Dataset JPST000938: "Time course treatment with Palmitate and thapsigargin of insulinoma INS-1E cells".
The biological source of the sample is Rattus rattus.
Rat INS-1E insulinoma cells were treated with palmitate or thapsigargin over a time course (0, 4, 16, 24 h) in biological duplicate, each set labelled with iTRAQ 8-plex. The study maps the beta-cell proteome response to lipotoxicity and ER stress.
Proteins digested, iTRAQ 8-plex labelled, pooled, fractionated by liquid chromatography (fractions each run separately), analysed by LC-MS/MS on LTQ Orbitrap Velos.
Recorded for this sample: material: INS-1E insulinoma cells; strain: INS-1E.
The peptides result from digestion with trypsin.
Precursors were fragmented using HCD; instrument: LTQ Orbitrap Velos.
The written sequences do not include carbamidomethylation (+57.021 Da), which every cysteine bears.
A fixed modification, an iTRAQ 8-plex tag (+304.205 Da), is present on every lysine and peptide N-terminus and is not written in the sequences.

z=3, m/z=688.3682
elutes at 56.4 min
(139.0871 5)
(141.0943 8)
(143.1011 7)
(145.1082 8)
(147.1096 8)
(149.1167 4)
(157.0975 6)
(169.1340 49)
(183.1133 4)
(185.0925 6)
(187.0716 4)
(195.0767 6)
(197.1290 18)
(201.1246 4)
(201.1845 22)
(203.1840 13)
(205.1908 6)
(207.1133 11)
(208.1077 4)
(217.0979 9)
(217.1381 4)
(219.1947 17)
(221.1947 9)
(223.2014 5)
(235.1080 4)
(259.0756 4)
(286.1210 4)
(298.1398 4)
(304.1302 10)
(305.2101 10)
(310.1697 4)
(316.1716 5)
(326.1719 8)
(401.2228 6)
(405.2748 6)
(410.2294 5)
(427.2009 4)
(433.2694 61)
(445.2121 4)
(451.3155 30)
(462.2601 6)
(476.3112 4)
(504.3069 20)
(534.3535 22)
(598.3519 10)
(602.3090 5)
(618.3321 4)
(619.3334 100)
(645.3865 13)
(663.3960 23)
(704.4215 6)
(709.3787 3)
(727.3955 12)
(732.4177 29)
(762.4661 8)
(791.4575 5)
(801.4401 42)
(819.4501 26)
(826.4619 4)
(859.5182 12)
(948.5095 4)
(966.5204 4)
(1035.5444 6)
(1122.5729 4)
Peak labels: 451.3155 -> y1 | 598.3519 -> y2 | 727.3955 -> y3 | 826.4619 -> y4 | 462.2601 -> y5++ | 433.2694 -> b1 | 504.3069 -> b2 | 619.3334 -> b3 | 732.4177 -> b4 | 819.4501 -> b5 | 966.5204 -> b6 | 534.3535 -> y2-CH4SO | 663.3960 -> y3-CH4SO | 709.3787 -> y3-H2O | 762.4661 -> y4-CH4SO | 859.5182 -> y5-CH4SO | 602.3090 -> b3-NH3 | 801.4401 -> b5-H2O | 948.5095 -> b6-H2O | 1035.5444 -> b7-H2O | 1122.5729 -> b8-H2O | 405.2748 -> a1 | 476.3112 -> a2 | 704.4215 -> a4 | 791.4575 -> a5 | 157.0975 -> SP-CO internal | 169.1340 -> PV-CO internal | 183.1133 -> LS-H2O internal | 185.0925 -> SP internal | 187.0716 -> AD internal | 197.1290 -> PV internal | 201.1246 -> LS internal | 207.1133 -> SF-CO internal | 217.0979 -> SF-H2O internal | 235.1080 -> SF internal | 326.1719 -> PVE internal | 305.2101 -> cleaved tag
First choice: QADLSFSSPVEM(+15.99)K
Confidence: confident
Theoretical neutral mass: 2062.0866 Da
Mass error: -1.9 ppm
Share of listed intensity explained: 75%
Bond coverage: 11 of 12
Protein match: Heterogeneous nuclear ribonucleoprotein C (Hnrnpc, G3V9R8)
Location: 210-222
Precursor neutral mass: 2062.083 Da
Stretches of unproven order: none